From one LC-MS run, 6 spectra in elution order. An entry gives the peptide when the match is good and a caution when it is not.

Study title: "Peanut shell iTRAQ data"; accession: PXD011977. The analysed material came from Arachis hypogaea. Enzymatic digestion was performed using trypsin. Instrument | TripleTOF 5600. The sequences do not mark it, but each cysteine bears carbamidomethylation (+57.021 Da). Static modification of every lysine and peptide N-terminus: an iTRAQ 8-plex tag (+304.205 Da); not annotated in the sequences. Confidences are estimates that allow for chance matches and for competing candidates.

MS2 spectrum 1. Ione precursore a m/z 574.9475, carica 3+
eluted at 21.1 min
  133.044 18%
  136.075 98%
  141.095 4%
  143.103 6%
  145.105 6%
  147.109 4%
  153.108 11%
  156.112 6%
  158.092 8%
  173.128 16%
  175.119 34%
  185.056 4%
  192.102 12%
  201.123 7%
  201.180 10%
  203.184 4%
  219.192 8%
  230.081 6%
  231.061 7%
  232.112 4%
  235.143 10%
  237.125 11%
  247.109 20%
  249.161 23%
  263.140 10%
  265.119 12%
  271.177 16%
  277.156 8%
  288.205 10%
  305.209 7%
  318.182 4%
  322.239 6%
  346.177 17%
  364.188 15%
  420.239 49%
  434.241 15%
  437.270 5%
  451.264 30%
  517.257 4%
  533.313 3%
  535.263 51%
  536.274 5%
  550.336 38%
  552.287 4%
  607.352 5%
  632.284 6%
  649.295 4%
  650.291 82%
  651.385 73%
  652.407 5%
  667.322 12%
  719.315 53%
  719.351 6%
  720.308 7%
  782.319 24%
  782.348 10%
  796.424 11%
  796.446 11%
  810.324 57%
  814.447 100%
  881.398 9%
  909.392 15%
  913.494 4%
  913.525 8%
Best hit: DDDCVYTVYIR 99%
Ions assigned: 814.447 -> y6, 136.075 -> immonium Y, 650.291 -> b3, 651.385 -> y5, 810.324 -> b4, 535.263 -> b2, 420.239 -> b1, 550.336 -> y4, 175.119 -> y1, 451.264 -> y3, 249.161 -> internal YI-28, 247.109 -> internal YT-18, 133.044 -> immonium C(cam), 346.177 -> internal VYT-18, 271.177 -> y2-17, 173.128 -> internal TV-28, 909.392 -> b5, 434.241 -> y3-17, 364.188 -> internal VYT, 265.119 -> internal YT, 237.125 -> internal YT-28, 796.446 -> y6-18, 263.140 -> internal VY, 288.205 -> y2, 235.143 -> internal VY-28, 881.398 -> a5, 277.156 -> internal YI, 913.525 -> y7, 158.092 -> y1-17, 201.123 -> internal TV, 231.061 -> internal DD, 632.284 -> b3-18, 517.257 -> b2-18, 533.313 -> y4-17

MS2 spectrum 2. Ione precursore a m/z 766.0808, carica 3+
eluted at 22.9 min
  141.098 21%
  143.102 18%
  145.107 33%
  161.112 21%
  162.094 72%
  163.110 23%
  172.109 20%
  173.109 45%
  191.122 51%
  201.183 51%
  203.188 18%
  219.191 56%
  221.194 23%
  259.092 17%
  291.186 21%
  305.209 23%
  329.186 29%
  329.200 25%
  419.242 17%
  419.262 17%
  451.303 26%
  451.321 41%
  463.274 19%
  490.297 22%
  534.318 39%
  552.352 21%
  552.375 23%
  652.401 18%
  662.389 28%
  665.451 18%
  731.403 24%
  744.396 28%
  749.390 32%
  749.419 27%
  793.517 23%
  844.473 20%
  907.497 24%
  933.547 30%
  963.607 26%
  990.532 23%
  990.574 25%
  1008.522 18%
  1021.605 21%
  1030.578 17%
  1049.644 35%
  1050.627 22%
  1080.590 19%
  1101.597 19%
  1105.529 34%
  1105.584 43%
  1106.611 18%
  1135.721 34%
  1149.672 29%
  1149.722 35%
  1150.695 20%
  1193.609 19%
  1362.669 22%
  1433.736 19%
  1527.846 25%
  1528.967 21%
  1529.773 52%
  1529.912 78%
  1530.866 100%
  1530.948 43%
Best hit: SAAQSIAGISPTYSQSLPGR via the M+1 peak 99%
Ions assigned: 1529.773 -> y15-17, 1105.584 -> y10, 534.318 -> b3, 933.547 -> b7, 329.186 -> y6^2, 662.389 -> b4, 744.396 -> y7, 749.419 -> b5, 731.403 -> b5-18, 990.532 -> b8, 844.473 -> b6-18, 463.274 -> b2, 1433.736 -> y14, 1008.522 -> y9

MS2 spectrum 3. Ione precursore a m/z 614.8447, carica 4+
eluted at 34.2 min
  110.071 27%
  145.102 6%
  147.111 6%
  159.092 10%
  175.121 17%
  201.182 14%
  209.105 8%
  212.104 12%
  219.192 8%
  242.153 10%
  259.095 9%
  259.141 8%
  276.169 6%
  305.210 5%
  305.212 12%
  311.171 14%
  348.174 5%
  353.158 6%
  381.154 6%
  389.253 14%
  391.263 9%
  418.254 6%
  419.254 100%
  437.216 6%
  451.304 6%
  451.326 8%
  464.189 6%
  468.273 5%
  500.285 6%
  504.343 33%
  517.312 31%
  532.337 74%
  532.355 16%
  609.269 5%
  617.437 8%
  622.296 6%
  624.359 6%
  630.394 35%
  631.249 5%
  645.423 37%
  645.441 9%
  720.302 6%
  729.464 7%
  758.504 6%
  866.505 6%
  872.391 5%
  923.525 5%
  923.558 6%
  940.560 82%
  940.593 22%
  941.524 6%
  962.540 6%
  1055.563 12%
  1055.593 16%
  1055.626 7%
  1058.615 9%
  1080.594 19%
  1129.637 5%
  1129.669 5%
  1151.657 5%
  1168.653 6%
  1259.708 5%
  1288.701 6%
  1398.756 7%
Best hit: no peptide assigned

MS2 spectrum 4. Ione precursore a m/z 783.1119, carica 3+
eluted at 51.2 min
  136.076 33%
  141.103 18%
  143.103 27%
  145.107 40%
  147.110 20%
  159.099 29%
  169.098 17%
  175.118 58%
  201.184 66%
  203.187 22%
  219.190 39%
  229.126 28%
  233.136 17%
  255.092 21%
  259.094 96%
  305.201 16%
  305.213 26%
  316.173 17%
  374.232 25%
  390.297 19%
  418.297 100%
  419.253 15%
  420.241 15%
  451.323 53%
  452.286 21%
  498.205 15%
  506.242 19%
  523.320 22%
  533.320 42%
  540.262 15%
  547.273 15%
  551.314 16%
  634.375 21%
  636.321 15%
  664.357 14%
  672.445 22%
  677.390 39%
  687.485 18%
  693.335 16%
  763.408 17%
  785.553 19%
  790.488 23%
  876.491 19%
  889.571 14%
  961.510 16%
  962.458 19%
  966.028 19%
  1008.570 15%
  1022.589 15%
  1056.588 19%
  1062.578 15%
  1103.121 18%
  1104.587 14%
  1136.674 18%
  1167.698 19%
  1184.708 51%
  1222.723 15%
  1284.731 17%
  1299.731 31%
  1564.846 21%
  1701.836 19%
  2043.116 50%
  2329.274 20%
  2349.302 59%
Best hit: LDETLTAN[Deamidated]RNEILALLSR 65%; alternatively something else 35%
Ions assigned: 418.297 -> b1, 175.118 -> y1, 1184.708 -> y10, 533.320 -> b2, 1299.731 -> y11, 305.213 -> whole tag, 672.445 -> y6, 634.375 -> a3, 876.491 -> b5, 390.297 -> a1, 763.408 -> b4

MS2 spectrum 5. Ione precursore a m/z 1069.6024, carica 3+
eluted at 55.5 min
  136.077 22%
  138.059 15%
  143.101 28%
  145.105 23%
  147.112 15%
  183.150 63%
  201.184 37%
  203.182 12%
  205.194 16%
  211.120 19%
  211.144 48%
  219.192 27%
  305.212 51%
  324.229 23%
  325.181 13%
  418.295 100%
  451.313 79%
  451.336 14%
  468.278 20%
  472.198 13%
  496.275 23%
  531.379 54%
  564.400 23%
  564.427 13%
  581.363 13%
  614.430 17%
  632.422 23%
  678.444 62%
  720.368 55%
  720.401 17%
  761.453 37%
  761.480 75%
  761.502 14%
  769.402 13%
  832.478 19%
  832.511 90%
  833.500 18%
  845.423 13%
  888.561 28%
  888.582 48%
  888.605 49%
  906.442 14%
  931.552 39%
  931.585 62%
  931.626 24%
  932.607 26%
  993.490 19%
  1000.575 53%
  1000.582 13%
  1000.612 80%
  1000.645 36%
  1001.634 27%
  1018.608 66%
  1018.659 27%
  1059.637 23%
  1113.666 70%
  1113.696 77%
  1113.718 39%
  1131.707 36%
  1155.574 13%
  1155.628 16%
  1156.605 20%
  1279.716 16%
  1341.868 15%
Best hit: LLTEAVSIPIIGDADN[Deamidated]GYGNPINLK 55%; alternatively LLTEAVSIPIIGDADNGYGNPINLK via the M+1 peak 35%
A deamidated peptide is hard to tell from a heavier isotope of the unmodified one.
Ions assigned (best match): 418.295 -> b1, 832.511 -> b5, 1000.612 -> b7-18, 451.313 -> y1, 1113.696 -> b8-18, 761.480 -> b4, 1018.608 -> b7, 183.150 -> internal IP-28, 678.444 -> y3, 931.585 -> b6, 531.379 -> b2, 305.212 -> whole tag, 888.582 -> y5, 211.144 -> internal IP, 1131.707 -> b8, 1059.637 -> y7, 324.229 -> internal IPI, 632.422 -> b3, 564.400 -> y2, 496.275 -> internal PIIGD, 136.077 -> immonium Y, 614.430 -> b3-18, 1279.716 -> y9

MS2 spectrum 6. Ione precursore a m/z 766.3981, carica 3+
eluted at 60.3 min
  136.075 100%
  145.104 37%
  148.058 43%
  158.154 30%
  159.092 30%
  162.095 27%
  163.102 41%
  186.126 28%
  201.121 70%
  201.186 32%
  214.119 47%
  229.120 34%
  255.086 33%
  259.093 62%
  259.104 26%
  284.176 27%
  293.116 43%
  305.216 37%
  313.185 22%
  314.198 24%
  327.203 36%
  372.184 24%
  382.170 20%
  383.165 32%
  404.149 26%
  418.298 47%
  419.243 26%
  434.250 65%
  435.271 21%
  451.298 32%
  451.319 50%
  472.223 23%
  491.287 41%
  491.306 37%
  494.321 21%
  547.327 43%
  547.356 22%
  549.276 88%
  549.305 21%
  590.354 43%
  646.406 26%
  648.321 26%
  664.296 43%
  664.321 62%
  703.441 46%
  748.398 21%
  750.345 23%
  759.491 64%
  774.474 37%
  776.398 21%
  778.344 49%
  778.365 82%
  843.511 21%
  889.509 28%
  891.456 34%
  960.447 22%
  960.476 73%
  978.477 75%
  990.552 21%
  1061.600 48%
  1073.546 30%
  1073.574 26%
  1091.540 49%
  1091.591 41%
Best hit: EDN[Deamidated]NLSLIEYELVNVVE 85%; alternatively something else 15%
Ions assigned: 136.075 -> immonium Y, 549.276 -> b2, 434.250 -> b1, 1091.540 -> b7, 778.344 -> b4, 148.058 -> y1, 664.296 -> b3, 750.345 -> a4, 313.185 -> internal VNV, 960.447 -> b6-18